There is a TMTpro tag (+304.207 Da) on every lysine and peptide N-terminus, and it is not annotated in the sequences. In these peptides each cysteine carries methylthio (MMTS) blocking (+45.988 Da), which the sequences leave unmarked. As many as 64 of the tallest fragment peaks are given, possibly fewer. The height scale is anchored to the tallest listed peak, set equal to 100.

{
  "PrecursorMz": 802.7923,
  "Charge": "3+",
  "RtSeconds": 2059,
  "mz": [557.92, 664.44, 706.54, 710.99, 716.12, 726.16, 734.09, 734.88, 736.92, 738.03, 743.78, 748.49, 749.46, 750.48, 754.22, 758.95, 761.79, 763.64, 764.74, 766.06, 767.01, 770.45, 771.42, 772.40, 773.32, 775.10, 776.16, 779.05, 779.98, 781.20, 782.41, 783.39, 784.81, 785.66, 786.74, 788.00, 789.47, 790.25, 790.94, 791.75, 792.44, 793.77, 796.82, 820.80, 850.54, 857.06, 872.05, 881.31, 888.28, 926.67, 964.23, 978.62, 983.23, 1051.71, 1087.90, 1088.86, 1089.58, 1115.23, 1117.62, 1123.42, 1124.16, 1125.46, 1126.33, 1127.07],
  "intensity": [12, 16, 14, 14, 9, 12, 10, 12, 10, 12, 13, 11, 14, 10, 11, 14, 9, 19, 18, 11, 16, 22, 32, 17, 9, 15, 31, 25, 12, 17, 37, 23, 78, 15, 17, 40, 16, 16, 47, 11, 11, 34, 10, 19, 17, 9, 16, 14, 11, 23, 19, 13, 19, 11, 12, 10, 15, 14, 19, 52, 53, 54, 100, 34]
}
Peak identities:
mz,ion
664.44,y3 +NVK
793.77,y4 +E
850.54,y5 +G
706.54,y7^2 +EK
775.10,y8^2 +H
926.67,y11^2 +SES
983.23,y12^2 +I
771.42,b4
779.05,b8^2
872.05,b10^2 +GE
978.62,b12^2 +NV
772.40,b4 13C
Sequence: HISESHEKGENVK
Chance of being right: 0.99
Competing matches: nothing close
Elemental formula: C86[13C]21H175N23[15N]6O32
Calculated mass: 2405.3485 Da
Precursor mass error: +2.7 ppm
Protein: Pericentriolar material 1 protein (PCM1, Q15154)
Measured neutral mass: 2405.355 Da

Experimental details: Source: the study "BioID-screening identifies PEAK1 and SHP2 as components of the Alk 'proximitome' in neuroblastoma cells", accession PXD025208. The sample is from Homo sapiens. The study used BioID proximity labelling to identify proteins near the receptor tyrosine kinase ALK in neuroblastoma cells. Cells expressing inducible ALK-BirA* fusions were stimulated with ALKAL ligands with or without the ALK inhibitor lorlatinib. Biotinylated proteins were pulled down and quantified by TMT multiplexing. Conditions of this sample: strain: neuroblastoma cell line expressing inducible ALK-BirA*; material: cells; extract: streptavidin pull-down of biotinylated proteins. Enzymatic digestion was performed using trypsin. MS instrument: Orbitrap Fusion Lumos | fragmentation: CID. Fragments were measured at unit resolution, so match them within 0.5 m/z.